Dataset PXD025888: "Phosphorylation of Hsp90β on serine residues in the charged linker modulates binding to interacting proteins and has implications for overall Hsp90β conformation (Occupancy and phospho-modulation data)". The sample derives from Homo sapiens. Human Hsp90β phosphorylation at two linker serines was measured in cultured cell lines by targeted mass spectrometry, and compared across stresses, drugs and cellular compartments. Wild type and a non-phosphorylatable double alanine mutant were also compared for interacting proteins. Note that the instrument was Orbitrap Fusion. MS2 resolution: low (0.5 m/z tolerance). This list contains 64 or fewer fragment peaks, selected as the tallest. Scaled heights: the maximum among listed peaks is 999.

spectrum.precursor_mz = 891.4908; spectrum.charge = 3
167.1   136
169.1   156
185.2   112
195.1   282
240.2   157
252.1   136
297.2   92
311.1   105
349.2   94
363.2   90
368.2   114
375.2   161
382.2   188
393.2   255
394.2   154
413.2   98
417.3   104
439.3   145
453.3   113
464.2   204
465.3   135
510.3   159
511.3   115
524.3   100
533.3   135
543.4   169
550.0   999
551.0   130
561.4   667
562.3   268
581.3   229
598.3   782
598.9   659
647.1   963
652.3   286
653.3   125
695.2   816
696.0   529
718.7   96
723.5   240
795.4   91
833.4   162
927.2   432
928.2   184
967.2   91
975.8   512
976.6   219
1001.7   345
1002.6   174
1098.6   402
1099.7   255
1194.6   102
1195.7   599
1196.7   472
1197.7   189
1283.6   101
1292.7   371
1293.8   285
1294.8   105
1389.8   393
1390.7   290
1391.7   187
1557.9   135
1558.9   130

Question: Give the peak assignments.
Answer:
- y1 +R(+10.01), 185.2
- y9, 833.4
- y9^2, 417.3
- y11 +PA, 1001.7
- y12 +P, 1098.6
- y12^2, 550.0
- y13 +P, 1195.7
- y14 +P, 1292.7
- y14^2, 647.1
- y15 +P, 1389.8
- y15^2, 695.2
- y17 +PA, 1557.9
- y20^2 +PPT, 927.2
- y21^2 +P, 975.8
- b4, 297.2
- b5 +A, 368.2
- b6 +A, 439.3
- b7 +A, 510.3
- b8 +A, 581.3
- b9 +A, 652.3
- b10 +A, 723.5
- b16, 1283.6
- y1-18, 167.1
- b15-18, 1194.6
- b9 iso1, 653.3
- y11 iso1, 1002.6
- y12 iso1, 1099.7
- y13 iso1, 1196.7
- y14 iso1, 1293.8
- y15 iso1, 1390.7
- y17 iso1, 1558.9

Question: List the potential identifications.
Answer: GAPAAAAAAAPPPTPAPPPPPAPVAAAAPAR(+10.01) [0.99]

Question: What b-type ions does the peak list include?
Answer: b4, b5, b6, b7, b8, b9, b10 and b16.

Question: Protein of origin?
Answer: Sterile alpha motif domain-containing protein 1 (SAMD1, Q6SPF0), residues 117 to 147.